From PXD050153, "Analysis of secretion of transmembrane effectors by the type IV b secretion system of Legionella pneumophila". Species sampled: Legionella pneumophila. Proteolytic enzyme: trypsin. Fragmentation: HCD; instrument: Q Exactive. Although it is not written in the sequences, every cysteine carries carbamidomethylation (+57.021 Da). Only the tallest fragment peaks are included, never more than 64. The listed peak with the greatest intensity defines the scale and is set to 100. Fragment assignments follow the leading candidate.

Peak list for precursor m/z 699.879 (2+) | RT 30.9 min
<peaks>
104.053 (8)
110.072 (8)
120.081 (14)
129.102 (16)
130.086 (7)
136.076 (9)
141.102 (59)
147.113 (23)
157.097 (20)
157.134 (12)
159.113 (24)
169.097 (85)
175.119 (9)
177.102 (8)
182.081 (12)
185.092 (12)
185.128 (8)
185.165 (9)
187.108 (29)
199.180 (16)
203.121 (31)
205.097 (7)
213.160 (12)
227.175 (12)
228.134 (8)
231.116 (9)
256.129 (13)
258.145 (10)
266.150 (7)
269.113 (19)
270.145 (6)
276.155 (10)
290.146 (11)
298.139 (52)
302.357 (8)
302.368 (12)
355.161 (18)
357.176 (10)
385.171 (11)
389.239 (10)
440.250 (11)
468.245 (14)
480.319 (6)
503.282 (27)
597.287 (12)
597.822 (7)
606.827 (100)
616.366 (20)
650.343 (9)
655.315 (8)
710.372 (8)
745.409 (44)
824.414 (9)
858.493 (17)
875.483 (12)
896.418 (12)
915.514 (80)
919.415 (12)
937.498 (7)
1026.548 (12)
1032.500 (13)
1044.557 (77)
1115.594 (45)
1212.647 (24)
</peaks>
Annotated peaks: y1+ 147.11 | y2+ 276.16 | y3+ 389.24 | y4+ 503.28 | y5+ 616.37 | y6+ 745.41 | y7+ 858.49 | y8+ 915.51 | y9+ 1044.56 | y10+ 1115.59 | y11+ 1212.65 | y11++ 606.83 | y12++ 650.34 | b2+ 187.11 | y1-H2O+ 129.10 | y1-NH3+ 130.09 | y2-H2O+ 258.15 | y9-H2O+ 1026.55 | y11-H2O++ 597.82 | b2-H2O+ 169.10 | b3-H2O+ 266.15 | a2+ 159.11 | internal-SP-CO 157.10 | internal-SP 185.09 | internal-IN 228.13 | internal-SPA 256.13 | internal-PAE 298.14 | internal-PAEG 355.16 | internal-EIN 357.18 | internal-SPAE 385.17 | internal-PAEGI 468.25 | internal-PAEGIE 597.29
Candidate peptides:
- VSPAEGIEINLQ(deam)K | very strong, 99%
Formula: C61H103N15O22; Theoretical neutral mass: 1397.7402 Da; Protein match: Sec translocon accessory complex subunit YajC (yajC, A0A129BXR8); Taxon: Legionella pneumophila; Residues the ladder does not order: none